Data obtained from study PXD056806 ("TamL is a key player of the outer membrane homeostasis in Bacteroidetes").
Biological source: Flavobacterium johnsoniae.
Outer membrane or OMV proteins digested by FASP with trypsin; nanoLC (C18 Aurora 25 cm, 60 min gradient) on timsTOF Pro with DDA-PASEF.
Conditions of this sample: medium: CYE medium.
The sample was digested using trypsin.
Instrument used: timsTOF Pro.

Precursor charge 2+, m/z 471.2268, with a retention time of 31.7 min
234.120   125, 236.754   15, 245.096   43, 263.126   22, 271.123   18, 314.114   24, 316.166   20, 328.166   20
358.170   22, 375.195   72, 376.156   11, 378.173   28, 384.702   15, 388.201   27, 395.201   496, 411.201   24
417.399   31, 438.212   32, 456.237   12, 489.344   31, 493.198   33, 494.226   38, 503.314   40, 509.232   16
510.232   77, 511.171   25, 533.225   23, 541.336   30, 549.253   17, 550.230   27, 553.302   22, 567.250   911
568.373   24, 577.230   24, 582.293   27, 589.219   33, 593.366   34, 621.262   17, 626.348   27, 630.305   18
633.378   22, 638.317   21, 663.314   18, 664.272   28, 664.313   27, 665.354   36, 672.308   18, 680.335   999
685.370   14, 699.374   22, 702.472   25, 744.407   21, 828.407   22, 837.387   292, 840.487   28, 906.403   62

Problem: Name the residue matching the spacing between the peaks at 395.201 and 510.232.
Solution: The gap is 115.031, which matches aspartate (D), residue mass 115.027.

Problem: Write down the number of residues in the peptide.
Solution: The peptide has 8 residues.

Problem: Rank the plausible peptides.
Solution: NFIGDGYR
Match probability: 99%

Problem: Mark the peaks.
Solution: 234.120 (a2), 245.096 (b2-NH3), 358.170 (b3-NH3), 378.173 (y3-NH3), 395.201 (y3), 493.198 (y4-NH3), 510.232 (y4), 550.230 (y5-NH3), 567.250 (y5), 663.314 (y6-NH3), 680.335 (y6)

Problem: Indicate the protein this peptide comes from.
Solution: Gliding motility protein RemB (BKM63_09280, A0A1J7BT15), residues 369 to 376; it is shared, with other genes numbering 1.

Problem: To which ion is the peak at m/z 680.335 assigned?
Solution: The m/z 680.335 peak is y6, meaning the last 6 residues (IGDGYR), charge 1+.

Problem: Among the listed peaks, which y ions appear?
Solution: y3, y4, y5 and y6.

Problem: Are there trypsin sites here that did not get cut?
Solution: There are none.